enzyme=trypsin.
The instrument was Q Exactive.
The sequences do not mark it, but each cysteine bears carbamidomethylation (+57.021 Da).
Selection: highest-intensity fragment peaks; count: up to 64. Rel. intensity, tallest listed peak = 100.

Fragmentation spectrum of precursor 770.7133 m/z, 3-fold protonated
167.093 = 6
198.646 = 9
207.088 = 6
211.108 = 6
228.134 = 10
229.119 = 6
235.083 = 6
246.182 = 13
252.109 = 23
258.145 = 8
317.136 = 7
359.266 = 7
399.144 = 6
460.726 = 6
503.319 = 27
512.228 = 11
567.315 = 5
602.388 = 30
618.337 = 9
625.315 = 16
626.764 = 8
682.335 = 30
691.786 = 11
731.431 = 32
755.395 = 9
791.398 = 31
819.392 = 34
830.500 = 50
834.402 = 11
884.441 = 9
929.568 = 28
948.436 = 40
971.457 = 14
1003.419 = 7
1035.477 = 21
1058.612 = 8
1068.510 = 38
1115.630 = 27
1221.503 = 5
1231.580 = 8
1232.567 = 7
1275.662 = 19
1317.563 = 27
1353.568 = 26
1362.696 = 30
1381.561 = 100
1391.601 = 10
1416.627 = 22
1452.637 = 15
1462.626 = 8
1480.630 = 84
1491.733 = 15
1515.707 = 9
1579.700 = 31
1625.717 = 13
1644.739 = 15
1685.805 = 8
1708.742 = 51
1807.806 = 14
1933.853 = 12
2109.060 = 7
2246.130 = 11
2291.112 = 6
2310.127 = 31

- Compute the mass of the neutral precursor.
  From (m/z − 1.00728) × 3 we get 2309.118 Da.

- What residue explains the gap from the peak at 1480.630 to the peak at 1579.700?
  Gap of 99.070 observed, consistent with residue mass 99.068 for valine (V).

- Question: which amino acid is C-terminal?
  That is lysine (K).

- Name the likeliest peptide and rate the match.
  HNM[Oxidation]ILGHESCGEVVEVGSLVK (confidence 99%)

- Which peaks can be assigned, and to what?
  211.11: int EV-H2O
229.12: int EV
235.08: b2-NH3
246.18: y2
252.11: b2
258.15: int GSL
359.27: y3
399.14: b3
503.32: y5
512.23: b4
602.39: y6
618.34: b6-CH4SO
625.32: b5
626.76: b11^2
682.34: b6
731.43: y7
755.40: b7-CH4SO
791.40: a7
819.39: b7
830.50: y8
834.40: y16-H2O^2
884.44: b8-CH4SO
929.57: y9
948.44: b8
1035.48: b9
1058.61: y10
1115.63: y11
1275.66: y12
1317.56: b12-CH4SO
1353.57: a12
1362.70: y13
1381.56: b12
1416.63: b13-CH4SO
1452.64: a13
1462.63: b13-H2O
1480.63: b13
1491.73: y14
1515.71: b14-CH4SO
1579.70: b14
1644.74: b15-CH4SO
1685.81: y16
1708.74: b15
1807.81: b16
1933.85: b18-H2O
2109.06: y20-CH4SO
2310.13: precursor
Further peaks fit a co-eluting peptide: VQSAVYSDSDDKLCYIYGCPHCYPHTESNVER, 5+, precursor 770.74. Ions: b2 228.13, y8 971.46, y9 1068.51, y11 1391.60, y13 1625.72